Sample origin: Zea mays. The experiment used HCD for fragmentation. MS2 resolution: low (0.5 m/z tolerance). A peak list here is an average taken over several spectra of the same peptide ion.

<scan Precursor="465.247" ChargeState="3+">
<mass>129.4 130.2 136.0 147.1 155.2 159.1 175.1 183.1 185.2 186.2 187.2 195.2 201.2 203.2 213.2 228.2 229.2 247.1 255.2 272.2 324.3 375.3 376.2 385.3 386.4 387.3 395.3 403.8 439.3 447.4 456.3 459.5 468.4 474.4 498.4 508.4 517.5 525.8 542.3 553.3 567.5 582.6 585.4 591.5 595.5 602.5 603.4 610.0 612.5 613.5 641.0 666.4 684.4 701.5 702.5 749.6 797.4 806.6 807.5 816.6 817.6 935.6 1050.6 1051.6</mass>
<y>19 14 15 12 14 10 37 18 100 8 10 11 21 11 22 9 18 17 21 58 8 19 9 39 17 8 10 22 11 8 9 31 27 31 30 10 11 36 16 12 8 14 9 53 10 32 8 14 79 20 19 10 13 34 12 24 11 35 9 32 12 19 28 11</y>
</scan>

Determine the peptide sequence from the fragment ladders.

For the precursor at m/z 465.247 in charge state 3+, the neutral mass is 1392.719 Da.

We read the y series from the C-terminus, starting from water plus a proton (19.018):
y1 175.1: +156.1 = R
y2 272.2: +97.1 = P
y3 385.3: +113.1 = L/I
y4 498.4: +113.1 = L/I
y5 612.5: +114.1 = N
y6 749.6: +137.1 = H
y7 806.6: +57.0 = G
y8 935.6: +129.0 = E
y9 1050.6: +115.0 = D
MH+ - last y ion: 343.1 = an unread stretch

Reading, N- to C-terminus: (343.1 Da)DEGHNLLPR (unresolved stretches are given as masses). L = Leu or Ile.

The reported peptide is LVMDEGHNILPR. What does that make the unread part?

343.1 Da is LVM, whose residues add up to 343.193.
Total: 1392.718 Da calculated, 1392.719 Da from the precursor.

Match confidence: confident, 99%
Annotation: 175.1: y1 +R | 272.2: y2 +P | 385.3: y3 +L | 498.4: y4 +I | 612.5: y5 +N | 749.6: y6 +H | 375.3: y6^2 | 806.6: y7 +G | 403.8: y7^2 | 935.6: y8 +E | 468.4: y8^2 | 1050.6: y9 +D | 525.8: y9^2 | 591.5: y10^2 +M | 641.0: y11^2 +V | 213.2: b2 +LV | 185.2: a2 | 459.5: precursor-H2O^3 | 613.5: y5 13C | 807.5: y7 13C | 1051.6: y9 13C